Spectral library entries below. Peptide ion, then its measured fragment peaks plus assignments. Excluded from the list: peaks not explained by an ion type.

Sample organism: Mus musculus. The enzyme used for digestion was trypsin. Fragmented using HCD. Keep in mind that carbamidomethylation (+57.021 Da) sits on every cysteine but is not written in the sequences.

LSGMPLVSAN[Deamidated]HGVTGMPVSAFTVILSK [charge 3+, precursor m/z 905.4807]
104.053 14 imm. M
120.081 14 imm. F
129.102 4 y1-H2O
147.113 7 y1
169.134 22 internal PV-CO
173.129 17 a2
183.113 9 b2-H2O
183.149 15 internal PL-CO
197.128 8 internal PV
201.123 19 b2
211.144 21 internal PL
234.145 15 y2
240.134 100 b3-H2O
258.145 67 b3
276.101 4 internal SGM
284.160 7 internal PVS
310.212 9 internal PLV
347.229 23 y3
355.198 4 internal PVSA
361.190 16 a4
389.183 13 b4
460.312 17 y4
502.264 4 internal PVSAF
559.384 4 y5
581.346 12 y11²⁺
583.311 3 internal PLVSAN[Deamidated]
660.429 8 y6
698.389 3 b7
807.496 11 y7
875.436 14 b18²⁺
878.538 7 y8
965.568 22 y9
1009.021 4 y20²⁺
1009.521 6 y20²⁺ M+1
1058.553 7 y21²⁺
1161.687 30 y11
1163.625 29 y23²⁺
1165.569 26 b12
1450.794 8 y14
1451.793 8 y14 M+1
1606.882 4 y16
Reliability: 0.90

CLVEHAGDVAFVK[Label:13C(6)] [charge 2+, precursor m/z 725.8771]
110.072 15 imm. H
120.081 100 imm. F
133.043 6 a1
135.123 33 y1-H2O
136.106 29 y1-NH3
153.133 41 y1
239.113 7 internal EH-CO
246.127 96 a2
252.201 23 y2
267.109 5 internal EH
274.122 62 b2
373.190 32 b3
399.269 15 y3
475.264 13 y9²⁺
491.228 12 b9²⁺
502.233 5 b4
539.785 5 y10²⁺
569.375 13 y5
611.295 7 a5
639.291 7 b5
710.329 12 b6
741.422 17 y7
812.462 34 y8
882.376 16 b8
949.519 22 y9
981.443 12 b9
1052.484 35 b10
1078.557 14 y10
1177.626 15 y11
1199.550 15 b11
Reliability: 0.99

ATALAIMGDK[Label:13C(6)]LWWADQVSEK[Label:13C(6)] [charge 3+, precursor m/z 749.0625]
101.072 8 imm. Q
135.122 45 y1-H2O
136.107 8 y1-NH3
145.097 22 a2
153.133 20 y1
155.081 45 b2-H2O
157.133 23 internal AL-CO
159.092 56 imm. W
173.092 21 b2
185.128 27 internal AL
226.118 100 b3-H2O
244.129 25 b3
256.165 18 internal ALA
286.176 9 internal TAL
297.155 10 internal QVS-H2O
307.169 9 internal GDK[Label:13C(6)]
315.166 12 internal QVS
329.218 13 a4
339.203 12 b4-H2O
357.213 26 b4
369.207 41 y3
410.240 18 b5-H2O
420.254 10 internal GDK[Label:13C(6)]L
428.251 21 b5
438.211 12 internal MGDK[Label:13C(6)]
468.276 15 y4
596.335 19 y5
711.362 20 y6
782.398 38 y7
787.406 14 y13²⁺
852.926 21 y14²⁺
909.469 12 y15²⁺
909.967 18 y15²⁺ M+1
944.987 17 y16²⁺
945.487 24 y16²⁺ M+1
968.478 46 y8
1091.625 11 b11
1154.557 38 y9
1267.642 11 y10
Reliability: 0.99

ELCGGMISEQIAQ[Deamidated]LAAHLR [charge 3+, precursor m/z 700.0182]
101.071 18 imm. Q
102.055 14 a1
104.053 20 imm. M
133.043 89 imm. C(cam)
173.128 10 internal IS-CO
175.119 28 y1
201.123 15 internal IS
215.139 91 a2
217.081 11 internal SE
218.059 10 internal CG
225.123 22 b2-H2O
242.149 11 internal QI
243.133 23 b2
246.090 12 internal GGM
258.108 10 internal EQ
275.080 34 internal CGG
288.202 17 y2
345.139 23 internal SEQ
385.153 25 b3-H2O
406.121 23 internal CGGM
425.261 25 y3
442.174 13 b4-H2O
458.223 17 internal ISEQ
496.298 35 y4
499.196 43 b5-H2O
567.335 60 y5
669.361 15 y12²⁺
680.418 41 y6
725.904 9 y13²⁺
726.406 10 y13²⁺ M+1
809.461 41 y7
848.448 10 y16²⁺
848.946 12 y16²⁺ M+1
880.500 100 y8
993.583 35 y9
1121.639 21 y10
1250.683 12 y11
1337.716 24 y12
Reliability: 0.99